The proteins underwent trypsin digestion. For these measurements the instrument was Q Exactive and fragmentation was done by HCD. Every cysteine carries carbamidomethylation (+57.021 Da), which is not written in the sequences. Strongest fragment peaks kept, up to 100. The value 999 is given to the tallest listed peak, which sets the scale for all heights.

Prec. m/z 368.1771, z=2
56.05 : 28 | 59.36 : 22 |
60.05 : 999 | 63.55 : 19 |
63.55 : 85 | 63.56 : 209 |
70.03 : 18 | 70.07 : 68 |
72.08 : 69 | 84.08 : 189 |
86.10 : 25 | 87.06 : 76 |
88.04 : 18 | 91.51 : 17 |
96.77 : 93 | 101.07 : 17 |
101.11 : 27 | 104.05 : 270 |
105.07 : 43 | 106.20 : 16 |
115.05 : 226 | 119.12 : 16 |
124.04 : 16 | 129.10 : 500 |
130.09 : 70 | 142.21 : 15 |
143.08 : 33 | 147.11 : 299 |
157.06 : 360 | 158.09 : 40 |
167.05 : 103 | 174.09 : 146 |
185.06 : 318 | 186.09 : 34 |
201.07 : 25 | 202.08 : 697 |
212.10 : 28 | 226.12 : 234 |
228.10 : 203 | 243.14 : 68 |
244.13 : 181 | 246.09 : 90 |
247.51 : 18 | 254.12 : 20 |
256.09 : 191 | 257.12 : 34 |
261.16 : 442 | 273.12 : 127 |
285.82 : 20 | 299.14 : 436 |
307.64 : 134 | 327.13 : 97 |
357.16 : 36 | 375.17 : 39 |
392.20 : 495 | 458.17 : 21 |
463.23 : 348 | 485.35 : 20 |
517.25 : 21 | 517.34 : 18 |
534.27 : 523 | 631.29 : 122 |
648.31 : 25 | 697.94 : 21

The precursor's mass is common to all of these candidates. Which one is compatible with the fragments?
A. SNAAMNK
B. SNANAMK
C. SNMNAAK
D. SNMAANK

Candidate A. Matching b and y ions: 8 for A, 6 for B, 4 for C and 5 for D.

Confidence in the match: 99%
Fragment assignments:
60.05: a1
84.08: K-NH3 immonium
87.06: N immonium
101.11: K immonium
104.05: M immonium
129.10: y1-H2O
130.09: y1-NH3
143.08: internal AA
147.11: y1
158.09: internal NA-CO
174.09: a2
185.06: b2-NH3
186.09: internal NA
202.08: b2
243.14: y2-H2O
244.13: y2-NH3
246.09: internal MN
256.09: b3-NH3
257.12: internal NAA
261.16: y2
273.12: b3
327.13: b4-NH3
375.17: y3-NH3
392.20: y3
458.17: b5-NH3
463.23: y4
517.25: y5-NH3
534.27: y5
631.29: y6-NH3
648.31: y6